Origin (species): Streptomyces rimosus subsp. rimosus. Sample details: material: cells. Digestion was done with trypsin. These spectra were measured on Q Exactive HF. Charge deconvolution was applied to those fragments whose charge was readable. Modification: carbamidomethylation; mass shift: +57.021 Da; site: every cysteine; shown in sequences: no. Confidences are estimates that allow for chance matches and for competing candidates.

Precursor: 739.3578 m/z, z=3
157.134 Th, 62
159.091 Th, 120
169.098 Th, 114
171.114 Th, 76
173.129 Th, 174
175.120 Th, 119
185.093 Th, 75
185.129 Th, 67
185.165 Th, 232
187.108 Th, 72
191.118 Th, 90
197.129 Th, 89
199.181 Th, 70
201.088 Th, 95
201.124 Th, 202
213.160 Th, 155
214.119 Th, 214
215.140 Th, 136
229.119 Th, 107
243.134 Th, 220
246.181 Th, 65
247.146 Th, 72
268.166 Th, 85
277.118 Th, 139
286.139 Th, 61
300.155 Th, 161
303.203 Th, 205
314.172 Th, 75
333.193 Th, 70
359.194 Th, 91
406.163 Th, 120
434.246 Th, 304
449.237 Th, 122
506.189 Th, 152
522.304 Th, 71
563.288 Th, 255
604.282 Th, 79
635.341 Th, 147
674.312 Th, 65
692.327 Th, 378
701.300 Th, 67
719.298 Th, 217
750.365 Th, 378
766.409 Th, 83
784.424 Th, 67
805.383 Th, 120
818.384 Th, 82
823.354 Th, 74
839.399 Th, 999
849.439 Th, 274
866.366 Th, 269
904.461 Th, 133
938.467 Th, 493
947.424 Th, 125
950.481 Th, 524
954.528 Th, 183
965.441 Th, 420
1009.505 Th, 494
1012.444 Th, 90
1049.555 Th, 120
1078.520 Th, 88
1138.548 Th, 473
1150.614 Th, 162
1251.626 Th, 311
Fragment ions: 171.114 is int. AV; 185.165 is int. VI-CO; 201.088 is int. EA; 213.160 is int. VI; 214.119 is b3; 215.140 is int. IE-CO; 243.134 is int. IE; 246.181 is y2; 247.146 is int. FV; 277.118 is int. FE; 300.155 is int. EAV; 303.203 is y3; 314.172 is int. IEA; 406.163 is int. FEE; 434.246 is y4; 563.288 is y5; 604.282 is b7; 674.312 is y6-H2O; 692.327 is y6; 701.300 is b8-H2O; 719.298 is b8; 839.399 is y7; 866.366 is b9; 938.467 is y8; 947.424 is b10-H2O; 965.441 is b10; 1009.505 is y9; 1078.520 is b11; 1138.548 is y10; 1251.626 is y11
Rank 1: AAAFGDADFVIEAVFEEMGVK
Posterior probability: 99%
Competing matches: -
Molecular formula: C101H150N22O32S
Theoretical neutral mass: 2215.0507 Da
Precursor mass error: +0.4 ppm
Backbone bonds with an ion: 14 of 20
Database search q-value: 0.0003
Protein match: Fatty acid oxidation complex subunit alpha (fadJ2, A0ABY3YXY3)
Protein positions: 413-433
Taxon: Streptomyces rimosus
Precursor neutral mass: 2215.052 Da
Stretches of unproven order: F4-A7, V20-K21